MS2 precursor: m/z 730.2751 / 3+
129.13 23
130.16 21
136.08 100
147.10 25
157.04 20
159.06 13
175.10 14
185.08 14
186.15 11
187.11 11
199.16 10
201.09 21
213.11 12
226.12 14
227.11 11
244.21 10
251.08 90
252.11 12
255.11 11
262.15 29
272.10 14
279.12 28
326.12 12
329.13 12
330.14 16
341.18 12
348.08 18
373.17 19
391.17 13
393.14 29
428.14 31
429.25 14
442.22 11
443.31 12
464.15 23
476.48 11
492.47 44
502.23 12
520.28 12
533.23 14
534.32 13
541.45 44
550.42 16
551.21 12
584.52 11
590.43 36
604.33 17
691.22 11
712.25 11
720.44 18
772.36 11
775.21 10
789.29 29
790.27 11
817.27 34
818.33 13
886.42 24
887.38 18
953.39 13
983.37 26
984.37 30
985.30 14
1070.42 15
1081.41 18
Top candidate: DYNASASTISPPS[Phospho]S[Phospho]MEEDK
Estimated confidence: fairly high, 95%
Alternatives: none
Modifications: phosphorylation on S13 and phosphorylation on S14
Calculated monoisotopic mass: 2187.7956 Da
Explained intensity: 45%
Species: Mus musculus
Order not fixed by the main ion series: D1-Y2, S5-S10
What each peak is: 129.13: y1-H2O | 136.08: immonium Y | 147.10: y1 | 251.08: a2 | 262.15: y2 | 279.12: b2 | 326.12: y5^2+ | 373.17: y3-H2O | 391.17: y3 | 393.14: b3 | 464.15: b4 | 502.23: y4-H2O | 520.28: y4 | 533.23: b5-H2O | 541.45: y9-H3PO4^2+ | 590.43: y9^2+ | 691.22: b7-H2O | 984.37: y8-H3PO4 | 985.30: y7 | 1081.41: y9-H3PO4

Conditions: The biological material was derived from Mus musculus. The instrument in this experiment was Orbitrap Fusion Lumos. MS2 resolution: low (0.5 m/z tolerance).